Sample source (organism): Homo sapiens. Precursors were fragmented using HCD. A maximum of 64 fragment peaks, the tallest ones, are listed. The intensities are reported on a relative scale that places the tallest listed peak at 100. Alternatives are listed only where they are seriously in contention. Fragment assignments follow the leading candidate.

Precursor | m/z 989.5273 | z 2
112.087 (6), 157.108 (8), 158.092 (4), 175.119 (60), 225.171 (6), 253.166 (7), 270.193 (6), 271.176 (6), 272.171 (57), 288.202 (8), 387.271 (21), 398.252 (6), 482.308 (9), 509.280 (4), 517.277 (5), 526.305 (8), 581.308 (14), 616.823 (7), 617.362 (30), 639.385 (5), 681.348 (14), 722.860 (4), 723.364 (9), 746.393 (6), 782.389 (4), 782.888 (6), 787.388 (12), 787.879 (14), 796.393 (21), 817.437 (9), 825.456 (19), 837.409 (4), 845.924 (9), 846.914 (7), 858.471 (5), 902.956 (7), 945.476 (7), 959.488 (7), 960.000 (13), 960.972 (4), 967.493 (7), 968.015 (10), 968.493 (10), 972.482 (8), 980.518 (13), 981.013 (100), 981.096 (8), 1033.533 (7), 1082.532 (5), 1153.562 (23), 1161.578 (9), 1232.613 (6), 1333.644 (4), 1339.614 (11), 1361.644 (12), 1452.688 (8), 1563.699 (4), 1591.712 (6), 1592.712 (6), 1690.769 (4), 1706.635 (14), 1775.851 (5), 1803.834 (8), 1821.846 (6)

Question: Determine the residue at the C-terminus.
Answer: R (arginine).

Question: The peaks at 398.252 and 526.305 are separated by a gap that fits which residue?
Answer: The spacing of 128.053 matches glutamine (Q), whose residue mass is 128.059.

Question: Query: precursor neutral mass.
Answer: It comes to 1977.040 Da, via (m/z − 1.00728) × 2.

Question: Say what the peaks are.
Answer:
112.087,Imm-R-NH3
157.108,y1-H2O
158.092,y1-NH3
175.119,y1
253.166,b2-NH3
270.193,b2
271.176,y2-NH3
288.202,y2
387.271,y3
398.252,b3
509.280,b4-NH3
517.277,b9(2+)
526.305,b4
581.308,b10(2+)
616.823,b11(2+)
617.362,y5
639.385,b5
681.348,b12(2+)
722.860,b13-H2O(2+)
723.364,b13-NH3(2+)
746.393,y6
782.389,y14-NH3(2+)
782.888,y14-NH3(2+) iso1
787.388,b14-H2O(2+)
787.879,b14-NH3(2+)
796.393,b14(2+)
817.437,y7
825.456,b7
837.409,b15-NH3(2+)
845.924,b15(2+)
902.956,y16-NH3(2+)
980.518,precursor-H2O(2+)
981.013,precursor-NH3(2+)
1033.533,b9

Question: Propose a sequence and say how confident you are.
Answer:
#1 RLQQLGEAHQAETEVLR: 99%

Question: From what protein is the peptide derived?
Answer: Nuclear mitotic apparatus protein 1 (NUMA1, Q14980), residues 770 to 786.

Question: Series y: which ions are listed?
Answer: y1, y2, y3, y5, y6 and y7.